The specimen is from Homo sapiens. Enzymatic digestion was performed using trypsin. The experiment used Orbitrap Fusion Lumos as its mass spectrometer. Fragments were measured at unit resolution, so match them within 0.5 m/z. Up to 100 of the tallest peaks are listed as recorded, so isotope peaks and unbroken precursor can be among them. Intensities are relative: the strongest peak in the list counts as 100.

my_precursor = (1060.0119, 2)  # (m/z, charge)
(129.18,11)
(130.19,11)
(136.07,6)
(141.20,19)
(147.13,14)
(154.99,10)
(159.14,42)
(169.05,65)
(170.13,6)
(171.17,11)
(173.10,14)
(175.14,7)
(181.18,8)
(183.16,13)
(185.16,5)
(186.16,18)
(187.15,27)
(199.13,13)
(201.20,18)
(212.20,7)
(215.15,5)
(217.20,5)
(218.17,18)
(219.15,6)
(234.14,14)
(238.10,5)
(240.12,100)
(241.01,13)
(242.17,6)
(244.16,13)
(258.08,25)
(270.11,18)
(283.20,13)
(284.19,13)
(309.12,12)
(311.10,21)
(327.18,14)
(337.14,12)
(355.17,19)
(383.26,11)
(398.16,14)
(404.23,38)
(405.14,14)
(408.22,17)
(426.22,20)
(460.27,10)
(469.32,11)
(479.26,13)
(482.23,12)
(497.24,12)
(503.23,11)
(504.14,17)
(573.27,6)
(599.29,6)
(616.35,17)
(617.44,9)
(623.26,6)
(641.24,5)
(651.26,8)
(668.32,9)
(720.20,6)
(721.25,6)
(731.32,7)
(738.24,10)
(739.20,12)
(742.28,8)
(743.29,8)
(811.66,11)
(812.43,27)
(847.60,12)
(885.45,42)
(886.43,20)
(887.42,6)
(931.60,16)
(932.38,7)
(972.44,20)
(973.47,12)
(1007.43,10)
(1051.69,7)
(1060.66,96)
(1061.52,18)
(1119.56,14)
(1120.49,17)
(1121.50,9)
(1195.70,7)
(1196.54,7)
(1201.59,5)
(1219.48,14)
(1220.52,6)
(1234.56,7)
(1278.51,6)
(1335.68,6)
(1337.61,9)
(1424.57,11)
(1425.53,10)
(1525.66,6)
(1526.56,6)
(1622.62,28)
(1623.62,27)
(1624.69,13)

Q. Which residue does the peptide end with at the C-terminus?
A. Lysine, i.e. K.

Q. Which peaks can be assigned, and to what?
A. 147.13 = y1 | 218.17 = y2 | 404.23 = y3 | 503.23 = y4 | 616.35 = y5 | 731.32 = y6 | 885.45 = y8 | 972.44 = y9 | 1119.56 = y10 | 1337.61 = y12 | 1424.57 = y13 | 1525.66 = y14 | 1622.62 = y15 | 847.60 = y16++ | 931.60 = y18++ | 187.15 = b2 | 258.08 = b3 | 355.17 = b4 | 426.22 = b5 | 497.24 = b6 | 129.18 = y1-H2O | 599.29 = y5-NH3 | 169.05 = b2-H2O | 240.12 = b3-H2O | 337.14 = b4-H2O | 408.22 = b5-H2O | 479.26 = b6-H2O | 327.18 = a4 | 398.16 = a5 | 469.32 = a6 | 405.14 = y3 13C | 617.44 = y5 13C | 886.43 = y8 13C | 973.47 = y9 13C | 1425.53 = y13 13C | 1526.56 = y14 13C | 1623.62 = y15 13C

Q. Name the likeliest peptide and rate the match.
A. SVAPAAPTSCDFSPGDLVWAK [0.99]

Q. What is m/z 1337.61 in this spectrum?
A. The signal at m/z 1337.61 is annotated y12: the last 12 residues (CDFSPGDLVWAK), charge 1+.

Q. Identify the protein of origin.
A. DNA mismatch repair protein Msh6 (MSH6, P52701), residues 79 to 99.

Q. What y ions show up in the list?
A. y1, y2, y3, y4, y5, y6, y8, y9, y10, y12, y13, y14, y15, y16 and y18.